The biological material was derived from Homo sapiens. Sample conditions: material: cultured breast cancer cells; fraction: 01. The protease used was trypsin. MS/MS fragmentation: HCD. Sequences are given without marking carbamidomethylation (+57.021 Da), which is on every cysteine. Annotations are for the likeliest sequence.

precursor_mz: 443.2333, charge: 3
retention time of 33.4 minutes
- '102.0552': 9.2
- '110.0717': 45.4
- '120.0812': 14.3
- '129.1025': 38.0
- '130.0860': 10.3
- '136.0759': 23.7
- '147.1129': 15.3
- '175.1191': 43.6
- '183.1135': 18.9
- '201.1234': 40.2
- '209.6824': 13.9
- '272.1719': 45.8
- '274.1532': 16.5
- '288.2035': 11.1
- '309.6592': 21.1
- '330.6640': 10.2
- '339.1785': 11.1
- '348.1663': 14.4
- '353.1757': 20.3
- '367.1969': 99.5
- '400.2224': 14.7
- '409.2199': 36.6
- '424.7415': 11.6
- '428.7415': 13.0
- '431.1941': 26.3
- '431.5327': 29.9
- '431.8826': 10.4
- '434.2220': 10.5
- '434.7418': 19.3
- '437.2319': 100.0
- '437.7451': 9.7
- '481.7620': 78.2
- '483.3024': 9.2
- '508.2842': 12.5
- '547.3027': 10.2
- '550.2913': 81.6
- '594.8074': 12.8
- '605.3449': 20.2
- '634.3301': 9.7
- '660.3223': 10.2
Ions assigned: 175.1191: y1 +R; 409.2199: y3 +SF; 508.2842: y4 +V; 605.3449: y5 +P; 424.7415: y7^2 +RS; 481.7620: y8^2 +N; 550.2913: y9^2 +H; 367.1969: y9^3; 400.2224: y10^3 +V; 348.1663: b3-18; 309.6592: b5-18^2; 353.1757: b6-18^2; 102.0552: a1; 201.1234: a2; 437.2319: precursor-18^3; 110.0717: imm(H); 120.0812: imm(F)
Best match: EVHNRSPVSFR [high, 99%]
Calculated monoisotopic mass: 1326.6793 Da; Bonds covered: 8 of 10; Source protein: Serine/threonine-protein kinase SIK2 (SIK2, Q9H0K1); Taxon: Homo sapiens; Observed mass: 1326.678 Da; Order not fixed by the main ion series: R5-S6, S9-F10